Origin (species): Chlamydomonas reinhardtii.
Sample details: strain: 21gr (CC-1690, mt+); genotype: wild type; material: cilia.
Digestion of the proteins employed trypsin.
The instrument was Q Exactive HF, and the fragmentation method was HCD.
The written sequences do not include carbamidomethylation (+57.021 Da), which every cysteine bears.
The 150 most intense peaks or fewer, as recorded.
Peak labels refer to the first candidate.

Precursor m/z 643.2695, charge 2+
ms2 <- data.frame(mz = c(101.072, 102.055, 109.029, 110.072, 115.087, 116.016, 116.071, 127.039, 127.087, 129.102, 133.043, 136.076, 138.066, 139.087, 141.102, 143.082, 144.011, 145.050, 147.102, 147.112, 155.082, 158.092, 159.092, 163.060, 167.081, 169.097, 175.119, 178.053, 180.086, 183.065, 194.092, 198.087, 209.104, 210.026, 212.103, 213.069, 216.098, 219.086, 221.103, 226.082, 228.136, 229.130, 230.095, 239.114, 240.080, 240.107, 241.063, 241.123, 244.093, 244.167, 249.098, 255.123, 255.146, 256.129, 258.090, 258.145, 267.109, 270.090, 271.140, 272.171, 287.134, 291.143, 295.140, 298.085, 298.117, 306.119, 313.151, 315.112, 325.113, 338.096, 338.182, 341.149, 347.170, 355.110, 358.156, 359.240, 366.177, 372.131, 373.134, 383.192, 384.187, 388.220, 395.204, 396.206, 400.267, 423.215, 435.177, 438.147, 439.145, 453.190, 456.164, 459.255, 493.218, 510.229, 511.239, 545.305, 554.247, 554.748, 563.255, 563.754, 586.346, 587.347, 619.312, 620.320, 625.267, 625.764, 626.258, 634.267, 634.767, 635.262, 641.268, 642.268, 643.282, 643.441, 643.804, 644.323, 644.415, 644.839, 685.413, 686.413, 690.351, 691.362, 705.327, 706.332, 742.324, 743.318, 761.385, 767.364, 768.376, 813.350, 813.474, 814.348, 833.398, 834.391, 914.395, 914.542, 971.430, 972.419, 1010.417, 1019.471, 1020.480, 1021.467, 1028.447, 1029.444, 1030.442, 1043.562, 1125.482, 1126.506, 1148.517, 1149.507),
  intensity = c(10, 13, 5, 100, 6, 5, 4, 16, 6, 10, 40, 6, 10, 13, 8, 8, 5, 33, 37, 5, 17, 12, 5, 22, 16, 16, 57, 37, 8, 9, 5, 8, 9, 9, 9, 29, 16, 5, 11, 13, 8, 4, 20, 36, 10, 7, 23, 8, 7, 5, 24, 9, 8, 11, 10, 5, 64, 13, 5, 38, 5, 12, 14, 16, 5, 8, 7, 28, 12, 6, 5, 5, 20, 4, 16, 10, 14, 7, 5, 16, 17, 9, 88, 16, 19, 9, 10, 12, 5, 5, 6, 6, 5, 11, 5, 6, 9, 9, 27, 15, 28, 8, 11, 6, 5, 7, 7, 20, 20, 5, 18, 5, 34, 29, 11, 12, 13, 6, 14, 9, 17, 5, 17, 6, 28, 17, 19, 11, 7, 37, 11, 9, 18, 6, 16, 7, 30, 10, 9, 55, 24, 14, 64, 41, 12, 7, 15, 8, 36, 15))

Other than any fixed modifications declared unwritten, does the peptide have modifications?
No, none to report.

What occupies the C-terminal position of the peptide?
Arginine, i.e. R.

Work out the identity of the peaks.
175.119 [y1] | 338.182 [y2] | 395.204 [y3] | 510.229 [y4] | 641.268 [y5] | 742.324 [y6] | 813.350 [y7] | 914.395 [y8] | 971.430 [y9] | 1028.447 [y10] | 1125.482 [y11] | 563.255 [y11^2] | 258.090 [b2] | 315.112 [b3] | 372.131 [b4] | 158.092 [y1-17] | 1010.417 [y10-18] | 554.247 [y11-18^2] | 554.748 [y11-17^2] | 240.080 [b2-18] | 133.043 [a1] | 230.095 [a2] | 634.267 [parent-18^2] | 634.767 [parent-17^2] | 198.087 [GGT-18 internal] | 212.103 [PGG internal] | 216.098 [GGT internal] | 287.134 [GGTA internal] | 313.151 [PGGT internal] | 384.187 [PGGTA internal] | 136.076 [Imm-Y] | 396.206 [y3 13C] | 563.754 [y11^2 13C] | 642.268 [y5 13C] | 814.348 [y7 13C] | 1029.444 [y10 13C] | 1030.442 [y10 13C2]

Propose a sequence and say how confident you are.
CPGGTATMDGYR
Posterior probability: 0.99
Could also be: nothing close
Further peaks fit a co-eluting peptide: HEWQCGEALR, charge 2, m/z 643.29; its peaks: 267.109 [b2] | 359.240 [y3] | 453.190 [b3] | 545.305 [y5] | 833.398 [y7] | 1019.471 [y8] | 1148.517 [y9]